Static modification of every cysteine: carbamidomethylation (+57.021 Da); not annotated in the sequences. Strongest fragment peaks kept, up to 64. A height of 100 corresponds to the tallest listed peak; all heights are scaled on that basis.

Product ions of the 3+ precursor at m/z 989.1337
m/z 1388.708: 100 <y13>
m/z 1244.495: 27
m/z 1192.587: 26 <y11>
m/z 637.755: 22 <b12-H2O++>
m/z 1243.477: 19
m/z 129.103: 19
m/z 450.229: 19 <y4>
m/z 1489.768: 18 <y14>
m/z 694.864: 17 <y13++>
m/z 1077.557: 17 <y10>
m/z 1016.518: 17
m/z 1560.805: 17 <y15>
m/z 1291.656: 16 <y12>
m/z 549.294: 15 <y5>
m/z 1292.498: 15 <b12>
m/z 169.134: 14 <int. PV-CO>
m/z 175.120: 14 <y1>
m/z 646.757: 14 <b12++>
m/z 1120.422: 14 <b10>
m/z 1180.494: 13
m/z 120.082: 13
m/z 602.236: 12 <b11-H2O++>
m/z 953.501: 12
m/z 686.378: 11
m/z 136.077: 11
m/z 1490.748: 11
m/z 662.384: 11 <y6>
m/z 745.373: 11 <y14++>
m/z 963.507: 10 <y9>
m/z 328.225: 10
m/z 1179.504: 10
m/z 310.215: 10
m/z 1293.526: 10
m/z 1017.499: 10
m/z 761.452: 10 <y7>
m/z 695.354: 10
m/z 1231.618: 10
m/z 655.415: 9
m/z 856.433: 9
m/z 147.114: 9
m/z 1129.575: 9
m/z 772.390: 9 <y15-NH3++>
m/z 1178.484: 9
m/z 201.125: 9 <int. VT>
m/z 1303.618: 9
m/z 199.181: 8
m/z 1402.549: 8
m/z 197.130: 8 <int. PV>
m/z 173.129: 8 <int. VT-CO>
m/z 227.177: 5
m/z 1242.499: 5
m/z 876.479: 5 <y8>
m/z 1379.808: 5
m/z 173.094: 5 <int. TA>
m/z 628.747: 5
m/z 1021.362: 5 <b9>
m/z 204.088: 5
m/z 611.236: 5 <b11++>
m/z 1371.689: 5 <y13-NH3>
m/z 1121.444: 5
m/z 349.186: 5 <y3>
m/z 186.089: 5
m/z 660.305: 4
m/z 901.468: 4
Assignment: GTM[+15.9949]CAHTDMVTAIATPVDNSDVIVTSSR - 55%; GTMCAHTDM[+15.9949]VTAIATPVDNSDVIVTSSR - 45%
The doubt is over which residue is modified.
Protein match: Small ribosomal subunit protein RACK1y (RACK1B, Q9C4Z6) | Residues: 9-36 | Species: Arabidopsis thaliana

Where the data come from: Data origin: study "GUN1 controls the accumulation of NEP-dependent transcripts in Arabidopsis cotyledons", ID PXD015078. Species sampled: Arabidopsis thaliana. The protein sample was treated with trypsin for digestion. The mass spectrometer used for acquisition was Q Exactive.